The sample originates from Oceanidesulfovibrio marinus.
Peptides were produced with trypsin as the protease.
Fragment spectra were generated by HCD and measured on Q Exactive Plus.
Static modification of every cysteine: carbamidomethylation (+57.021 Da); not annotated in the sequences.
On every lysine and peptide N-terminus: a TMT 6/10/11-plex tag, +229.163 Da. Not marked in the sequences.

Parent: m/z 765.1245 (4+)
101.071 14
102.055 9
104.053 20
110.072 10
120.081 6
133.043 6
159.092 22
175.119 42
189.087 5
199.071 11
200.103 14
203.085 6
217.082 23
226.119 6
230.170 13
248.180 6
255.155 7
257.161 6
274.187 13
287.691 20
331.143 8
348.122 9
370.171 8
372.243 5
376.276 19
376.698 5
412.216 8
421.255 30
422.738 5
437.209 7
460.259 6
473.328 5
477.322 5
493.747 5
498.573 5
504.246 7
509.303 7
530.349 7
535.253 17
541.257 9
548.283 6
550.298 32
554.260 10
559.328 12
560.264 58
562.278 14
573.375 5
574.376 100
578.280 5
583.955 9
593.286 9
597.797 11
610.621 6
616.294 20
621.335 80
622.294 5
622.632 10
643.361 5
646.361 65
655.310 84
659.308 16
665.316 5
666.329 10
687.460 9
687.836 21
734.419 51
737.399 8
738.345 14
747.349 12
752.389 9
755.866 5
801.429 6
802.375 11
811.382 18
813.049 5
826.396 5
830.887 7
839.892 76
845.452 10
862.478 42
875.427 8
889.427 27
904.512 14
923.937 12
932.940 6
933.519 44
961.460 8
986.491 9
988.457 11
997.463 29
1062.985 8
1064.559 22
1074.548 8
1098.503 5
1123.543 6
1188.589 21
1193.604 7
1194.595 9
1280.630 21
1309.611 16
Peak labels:
m/z 655.310: b11++
m/z 621.335: y5+
m/z 839.892: b15++
m/z 560.264: b15+++
m/z 734.419: y6+
m/z 933.519: y8+
m/z 175.119: y1+
m/z 862.478: y7+
m/z 550.298: y4+
m/z 421.255: y3+
m/z 997.463: b18++
m/z 889.427: b16++
m/z 217.082: int SE
m/z 1064.559: y9+
m/z 1280.630: y11+
m/z 104.053: imm(M)
m/z 811.382: b14++
m/z 1309.611: b11+
m/z 738.345: b13-H2O++
m/z 101.071: imm(Q)
m/z 562.278: b9++
m/z 200.103: int AQ
m/z 274.187: y2+
m/z 230.170: tag ion
m/z 923.937: b17-H2O++
m/z 747.349: b13++
m/z 597.797: b10++
m/z 199.071: int SE-H2O
m/z 988.457: b18-H2O++
m/z 802.375: b14-H2O++
m/z 622.632: b17+++ isotope
m/z 110.072: imm(H)
m/z 845.452: y7-NH3+
m/z 593.286: b16+++
m/z 752.389: b6+
m/z 986.491: b8+
m/z 348.122: int SEM
m/z 102.055: imm(E)
m/z 541.257: b14+++
m/z 1194.595: b10+
m/z 412.216: b7++
m/z 1062.985: b19++
m/z 331.143: int MAQ
m/z 370.171: int PSQG
m/z 830.887: b15-H2O++
m/z 1193.604: y10+
m/z 255.155: b3++
m/z 437.209: b11+++
m/z 509.303: b3+
m/z 203.085: int MA
m/z 932.940: b17++
m/z 257.161: y2-NH3+
m/z 120.081: imm(F)
m/z 1123.543: b9+
m/z 493.747: b8++
m/z 422.738: y7-H2O++
m/z 498.573: b13+++
m/z 1098.503: b20++
m/z 665.316: b18+++
m/z 189.087: int SE-CO
m/z 376.698: b6++
m/z 622.294: b17+++
m/z 372.243: b2+
m/z 813.049: b22+++
ID: AAHAGDAYHADPSQGVSEMAQLAEFVR (confidence 0.99)
Modifications: only the fixed ones | Formula: C129[13C]4H202N37[15N]O43S | Monoisotopic mass: 3056.4613 Da | Precursor neutral mass: 3056.469 Da | Order taken from the database: A1-A2, A4-D6, P12-S13